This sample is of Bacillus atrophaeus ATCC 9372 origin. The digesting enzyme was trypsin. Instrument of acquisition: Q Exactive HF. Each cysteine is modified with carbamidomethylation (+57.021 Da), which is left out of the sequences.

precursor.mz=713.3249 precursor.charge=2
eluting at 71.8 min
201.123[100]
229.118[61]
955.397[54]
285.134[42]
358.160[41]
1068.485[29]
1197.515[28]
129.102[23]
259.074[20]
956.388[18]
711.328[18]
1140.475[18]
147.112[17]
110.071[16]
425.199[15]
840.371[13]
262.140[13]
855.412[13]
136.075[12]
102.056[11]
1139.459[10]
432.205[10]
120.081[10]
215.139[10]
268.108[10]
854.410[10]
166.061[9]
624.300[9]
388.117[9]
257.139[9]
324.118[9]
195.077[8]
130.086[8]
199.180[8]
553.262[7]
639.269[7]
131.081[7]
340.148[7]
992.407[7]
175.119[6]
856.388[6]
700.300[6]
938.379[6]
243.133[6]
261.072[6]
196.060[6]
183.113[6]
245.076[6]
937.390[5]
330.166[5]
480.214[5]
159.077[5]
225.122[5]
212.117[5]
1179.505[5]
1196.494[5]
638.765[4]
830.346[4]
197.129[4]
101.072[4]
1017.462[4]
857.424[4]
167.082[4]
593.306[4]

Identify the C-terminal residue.
K (lysine).

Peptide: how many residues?
It has 12 residues.

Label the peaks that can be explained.
147.112 y1
262.140 y2
425.199 y3
553.262 y4
624.300 y5
711.328 y6
840.371 y7
955.397 y8
1068.485 y9
1197.515 y10
229.118 b2
358.160 b3
129.102 y1-H2O
130.086 y1-NH3
937.390 y8-H2O
938.379 y8-NH3
1179.505 y10-H2O
340.148 b3-H2O
201.123 a2
330.166 a3
131.081 internal-SA-CO
159.077 internal-SA
215.139 internal-LE-CO
225.122 internal-LE-H2O
243.133 internal-LE
245.076 internal-DE
101.072 imm. Q
102.056 imm. E
136.075 imm. Y

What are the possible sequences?
DLEIDESAQYDK, confident

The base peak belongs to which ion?
m/z 201.123 is due to a2, that is, the first 2 residues (DL), charge 1+, minus CO.